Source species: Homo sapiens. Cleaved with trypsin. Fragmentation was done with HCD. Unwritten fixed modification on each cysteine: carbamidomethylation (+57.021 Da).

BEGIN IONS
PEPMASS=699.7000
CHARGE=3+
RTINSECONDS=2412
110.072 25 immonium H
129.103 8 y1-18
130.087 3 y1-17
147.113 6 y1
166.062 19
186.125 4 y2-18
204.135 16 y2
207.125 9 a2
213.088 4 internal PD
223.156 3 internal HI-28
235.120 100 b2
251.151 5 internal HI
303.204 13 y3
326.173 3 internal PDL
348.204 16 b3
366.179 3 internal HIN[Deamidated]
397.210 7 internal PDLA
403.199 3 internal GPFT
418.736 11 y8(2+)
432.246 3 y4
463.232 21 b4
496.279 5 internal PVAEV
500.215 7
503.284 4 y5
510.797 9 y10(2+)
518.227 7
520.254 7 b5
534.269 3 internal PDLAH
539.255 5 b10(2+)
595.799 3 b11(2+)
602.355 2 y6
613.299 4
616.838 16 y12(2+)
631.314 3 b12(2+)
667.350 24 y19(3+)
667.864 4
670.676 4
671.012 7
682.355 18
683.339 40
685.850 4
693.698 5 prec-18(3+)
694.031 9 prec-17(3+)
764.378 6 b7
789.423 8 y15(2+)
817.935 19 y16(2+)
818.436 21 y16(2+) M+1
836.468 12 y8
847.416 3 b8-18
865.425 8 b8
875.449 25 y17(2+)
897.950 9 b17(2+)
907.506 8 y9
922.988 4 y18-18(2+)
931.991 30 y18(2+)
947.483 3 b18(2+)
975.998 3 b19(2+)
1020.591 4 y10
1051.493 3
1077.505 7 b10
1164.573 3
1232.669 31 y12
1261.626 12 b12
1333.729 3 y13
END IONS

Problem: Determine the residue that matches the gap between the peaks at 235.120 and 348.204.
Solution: The difference is 113.084, which corresponds to leucine or isoleucine (L/I), residue mass 113.084.

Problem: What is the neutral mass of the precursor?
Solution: The value is 2096.078 Da, the product of (m/z − 1.00728) and 3.

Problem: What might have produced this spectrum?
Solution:
  PHIN[Deamidated]GPFTPDLAHPVAEVGK (prob. 99%)